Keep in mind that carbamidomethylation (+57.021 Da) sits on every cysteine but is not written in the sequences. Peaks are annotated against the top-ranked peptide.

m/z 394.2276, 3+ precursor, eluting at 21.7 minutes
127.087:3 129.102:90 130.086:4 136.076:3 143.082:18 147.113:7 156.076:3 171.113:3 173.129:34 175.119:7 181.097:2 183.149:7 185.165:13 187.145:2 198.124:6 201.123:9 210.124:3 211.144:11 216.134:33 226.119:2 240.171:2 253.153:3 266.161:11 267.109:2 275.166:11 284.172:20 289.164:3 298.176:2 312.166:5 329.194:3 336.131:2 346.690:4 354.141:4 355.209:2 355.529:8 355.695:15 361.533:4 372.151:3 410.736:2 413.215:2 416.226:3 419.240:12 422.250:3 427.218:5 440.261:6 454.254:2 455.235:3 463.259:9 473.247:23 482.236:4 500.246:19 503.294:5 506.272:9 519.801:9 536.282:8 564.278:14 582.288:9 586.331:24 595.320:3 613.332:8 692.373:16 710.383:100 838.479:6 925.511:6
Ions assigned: {"147.113": "y1+", "284.172": "y2+", "413.215": "y3+", "500.246": "y4+", "613.332": "y5+", "710.383": "y6+", "355.695": "y6++", "838.479": "y7+", "925.511": "y8+", "463.259": "y8++", "519.801": "y9++", "143.082": "b1+", "129.102": "y1-H2O+", "130.086": "y1-NH3+", "266.161": "y2-H2O+", "482.236": "y4-H2O+", "595.320": "y5-H2O+", "692.373": "y6-H2O+", "346.690": "y6-H2O++", "410.736": "y7-H2O++", "454.254": "y8-H2O++", "298.176": "int PIS", "336.131": "int SEH-H2O", "354.141": "int SEH", "427.218": "int PISE", "564.278": "int PISEH"}
Candidate peptides:
1. [Carbamyl]-VISKPISEHK (firm)
Formula: C52H89N15O16
Calculated monoisotopic mass: 1179.6612 Da
Bond coverage: 9 of 9
Neutral mass: 1179.661 Da
Stretches of unproven order: none

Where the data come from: The biological material was derived from Homo sapiens. Sample details: clinical group: histologically normal; time: adult; material: CD4+ T cells; extract: basic reversed-phase peptide fractionation; method: basic reversed-phase fractionation, LTQ Orbitrap Elite; fraction: 01. The protease here was trypsin. The method of fragmentation was HCD.